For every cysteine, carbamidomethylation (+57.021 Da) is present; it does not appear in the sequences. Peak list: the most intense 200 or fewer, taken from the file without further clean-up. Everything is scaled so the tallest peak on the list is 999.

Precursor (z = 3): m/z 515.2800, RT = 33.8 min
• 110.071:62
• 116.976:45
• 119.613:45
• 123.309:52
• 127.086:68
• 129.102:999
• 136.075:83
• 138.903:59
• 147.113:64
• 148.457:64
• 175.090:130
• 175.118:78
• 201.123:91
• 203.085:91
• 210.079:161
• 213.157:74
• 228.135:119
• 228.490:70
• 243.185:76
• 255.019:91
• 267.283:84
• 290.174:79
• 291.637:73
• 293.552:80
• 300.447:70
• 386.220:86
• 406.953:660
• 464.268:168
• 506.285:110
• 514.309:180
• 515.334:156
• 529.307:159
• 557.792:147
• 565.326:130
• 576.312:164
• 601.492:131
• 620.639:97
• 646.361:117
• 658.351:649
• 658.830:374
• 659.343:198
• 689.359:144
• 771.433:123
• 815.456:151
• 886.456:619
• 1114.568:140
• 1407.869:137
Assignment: VKAMEVDIEERPK (confidence 90%)
PTMs: none
Matched intensity: 43%
Bond coverage: 7 of 12
From protein: Nucleolar protein 16 (NOP16, Q9Y3C1)
Location: 73-85
Protein's organism: Homo sapiens
Fragment annotation: y1 (147.11), y4 (529.31), y6 (771.43), y6(2+) (386.22), y9 (1114.57), y9(2+) (557.79), y11(2+) (658.83), b6 (658.35), b8 (886.46), y1-H2O (129.10)

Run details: The biological material was derived from Homo sapiens. The sample was digested using trypsin. The method of fragmentation was HCD.